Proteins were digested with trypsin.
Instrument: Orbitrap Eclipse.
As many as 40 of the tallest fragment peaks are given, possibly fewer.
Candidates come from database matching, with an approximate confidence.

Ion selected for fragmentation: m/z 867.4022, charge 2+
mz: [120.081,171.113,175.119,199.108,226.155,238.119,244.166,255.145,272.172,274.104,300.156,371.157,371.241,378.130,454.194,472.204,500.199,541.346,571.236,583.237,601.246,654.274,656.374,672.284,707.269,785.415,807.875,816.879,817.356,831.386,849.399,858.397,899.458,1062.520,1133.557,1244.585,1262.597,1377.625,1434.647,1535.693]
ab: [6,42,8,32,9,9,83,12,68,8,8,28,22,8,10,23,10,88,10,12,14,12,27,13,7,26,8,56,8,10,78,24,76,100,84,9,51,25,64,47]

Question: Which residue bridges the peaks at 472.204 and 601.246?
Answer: The two peaks differ by 129.042; this matches glutamate (E), residue mass 129.043.

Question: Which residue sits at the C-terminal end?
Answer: Residue: arginine (R).

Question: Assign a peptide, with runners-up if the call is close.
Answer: TPTGDEAYNEDGLVPR
Estimated probability: 0.99

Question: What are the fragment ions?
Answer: a2 at 171.113, y1 at 175.119, b2 at 199.108, y2-NH3 at 255.145, y2 at 272.172, internal TGD at 274.104, b3 at 300.156, internal PTGD at 371.157, y3 at 371.241, b5-H2O at 454.194, b5 at 472.204, internal PTGDE at 500.199, y5 at 541.346, internal PTGDEA at 571.236, b6-H2O at 583.237, b6 at 601.246, b7-H2O at 654.274, y6 at 656.374, b7 at 672.284, y7 at 785.415, y15-H2O(2+) at 807.875, y15(2+) at 816.879, p-H2O(2+) at 858.397, y8 at 899.458, y9 at 1062.520, y10 at 1133.557, y11-H2O at 1244.585, y11 at 1262.597, y12 at 1377.625, y13 at 1434.647, y14 at 1535.693

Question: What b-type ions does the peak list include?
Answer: b2, b3, b5, b6 and b7.